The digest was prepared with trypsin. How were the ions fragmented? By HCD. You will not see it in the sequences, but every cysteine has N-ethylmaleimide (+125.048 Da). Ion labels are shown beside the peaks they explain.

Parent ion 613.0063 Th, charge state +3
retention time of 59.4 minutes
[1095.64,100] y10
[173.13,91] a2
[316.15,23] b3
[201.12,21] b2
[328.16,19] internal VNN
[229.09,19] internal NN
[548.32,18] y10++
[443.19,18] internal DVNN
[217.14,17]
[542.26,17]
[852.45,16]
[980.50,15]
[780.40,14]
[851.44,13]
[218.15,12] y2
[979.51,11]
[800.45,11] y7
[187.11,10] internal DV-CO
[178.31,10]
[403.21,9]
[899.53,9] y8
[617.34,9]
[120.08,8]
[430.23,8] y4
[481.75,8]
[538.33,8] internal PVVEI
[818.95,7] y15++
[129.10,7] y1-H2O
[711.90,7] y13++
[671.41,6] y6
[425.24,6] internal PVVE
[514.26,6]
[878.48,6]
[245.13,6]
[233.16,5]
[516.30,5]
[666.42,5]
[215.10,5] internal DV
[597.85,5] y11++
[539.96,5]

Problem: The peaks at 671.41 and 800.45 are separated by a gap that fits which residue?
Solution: The gap comes to 129.04. The residue that fits is glutamate (E), residue mass 129.04.

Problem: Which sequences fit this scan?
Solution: SIDVNNVPVVEIKPDAK (0.99)

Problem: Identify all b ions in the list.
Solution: b2 and b3.

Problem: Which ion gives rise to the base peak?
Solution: m/z 1095.64 represents y10, namely the last 10 residues (PVVEIKPDAK), charge 1+.